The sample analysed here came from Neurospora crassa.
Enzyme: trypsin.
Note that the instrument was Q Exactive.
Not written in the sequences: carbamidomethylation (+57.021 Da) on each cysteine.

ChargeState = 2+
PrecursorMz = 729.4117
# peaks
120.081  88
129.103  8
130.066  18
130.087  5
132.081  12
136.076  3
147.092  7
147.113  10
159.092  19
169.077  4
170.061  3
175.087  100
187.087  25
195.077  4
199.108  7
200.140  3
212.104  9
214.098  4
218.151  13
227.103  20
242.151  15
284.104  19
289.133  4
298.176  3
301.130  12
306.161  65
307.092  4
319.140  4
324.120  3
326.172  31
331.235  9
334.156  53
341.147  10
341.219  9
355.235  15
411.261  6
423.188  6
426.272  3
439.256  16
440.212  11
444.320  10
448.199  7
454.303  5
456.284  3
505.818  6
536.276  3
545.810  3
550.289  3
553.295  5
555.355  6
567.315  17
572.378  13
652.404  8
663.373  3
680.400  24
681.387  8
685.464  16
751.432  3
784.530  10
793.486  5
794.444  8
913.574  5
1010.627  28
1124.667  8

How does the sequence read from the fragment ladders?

Given a precursor m/z of 729.4117 and a charge of 2+, the neutral mass equals 1456.809 Da.

The y-ion series, read from the C-terminus, with a start of 19.018 (water plus a proton):
y1 147.113: +128.095 = K
y2 218.151: +71.038 = A
y3 331.235: +113.084 = L/I
y4 444.320: +113.085 = L/I
y5 572.378: +128.058 = Q
y6 685.464: +113.086 = L/I
y7 784.530: +99.066 = V
y8 913.574: +129.044 = E
y9 1010.627: +97.053 = P
y10 1124.667: +114.040 = N
Going from the last y ion to the whole peptide (MH+): 333.15 = maybe F + W; order not shown

The b ladder begins at 1.007 (a proton) and is read from the N-terminus:
b2 334.156: +333.149 = maybe F + W; order not shown
b3 448.199: +114.043 = N

Partial sequence: [333.149 Da]NPEVLQLLAK. Leu and Ile weigh the same, so both are written L.

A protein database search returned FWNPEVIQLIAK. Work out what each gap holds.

- FW: calculated 333.148, observed 333.149
Calculated mass 1456.808 Da; observed 1456.809 Da.

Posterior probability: 0.99
Assigned peaks: imm F = 120.081; y_1-H2O = 129.103; y_1-NH3 = 130.087; y_1 = 147.113; imm W = 159.092; internal PE-CO = 199.108; y_2-H2O = 200.140; internal NP = 212.104; y_2 = 218.151; internal PE = 227.103; internal IQ = 242.151; internal WN = 301.130; a_2 = 306.161; internal PEV = 326.172; y_3 = 331.235; b_2 = 334.156; internal NPE = 341.147; internal VIQ = 341.219; internal IQL = 355.235; internal QLIA = 426.272; internal PEVI = 439.256; internal NPEV = 440.212; y_4 = 444.320; b_3 = 448.199; internal VIQL = 454.303; y_9++ = 505.818; y_5-NH3 = 555.355; internal PEVIQ = 567.315; y_5 = 572.378; internal PEVIQL = 680.400; y_6 = 685.464; y_7 = 784.530; y_8 = 913.574; y_9 = 1010.627; y_10 = 1124.667